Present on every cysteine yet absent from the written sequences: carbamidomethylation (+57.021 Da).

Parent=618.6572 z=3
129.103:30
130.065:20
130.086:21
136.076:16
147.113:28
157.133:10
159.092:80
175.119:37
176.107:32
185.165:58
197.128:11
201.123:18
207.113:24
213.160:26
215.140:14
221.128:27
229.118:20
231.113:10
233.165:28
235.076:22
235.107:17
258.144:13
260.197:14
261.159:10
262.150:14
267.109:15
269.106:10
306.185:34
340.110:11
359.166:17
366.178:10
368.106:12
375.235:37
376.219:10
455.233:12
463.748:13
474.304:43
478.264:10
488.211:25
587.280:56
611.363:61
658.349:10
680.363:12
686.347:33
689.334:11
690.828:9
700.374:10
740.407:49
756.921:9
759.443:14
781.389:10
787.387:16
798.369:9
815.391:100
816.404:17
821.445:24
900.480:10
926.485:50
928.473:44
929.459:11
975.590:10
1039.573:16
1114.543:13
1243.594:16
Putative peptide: RSDEVVEIWEHVISR (99%)
Modified residues: none | Elemental formula: C81H128N24O26 | Theoretical neutral mass: 1852.9432 Da | Error: +3.6 ppm | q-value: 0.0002 | Protein match: ER membrane protein complex subunit 2 (emc-2, O76630) | Residues: 28-42 | Neutral mass: 1852.950 Da
Peak labels:
815.391: b_7+
159.092: imm W
611.363: y_5+
185.165: internal-VI-CO
587.280: b_5+
926.485: y_7+
740.407: y_6+
928.473: b_8+
474.304: y_4+
175.119: y_1+
375.235: y_3+
306.185: y_5++
686.347: b_6+
213.160: internal-VI
488.211: b_4+
229.118: internal-EV
201.123: internal-IS
359.166: b_3+
1243.594: b_10+
1039.573: y_8+
267.109: internal-EH
262.150: y_2+
1114.543: b_9+
463.748: y_7++
455.233: y_7-NH3++
900.480: a_8+
366.178: internal-EHV
658.349: a_6+
798.369: b_7-NH3+
690.828: b_11++

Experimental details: Organisms in this study: Caenorhabditis elegans and Homo sapiens. Proteolysis was carried out with trypsin. Measured on Q Exactive HF (HCD).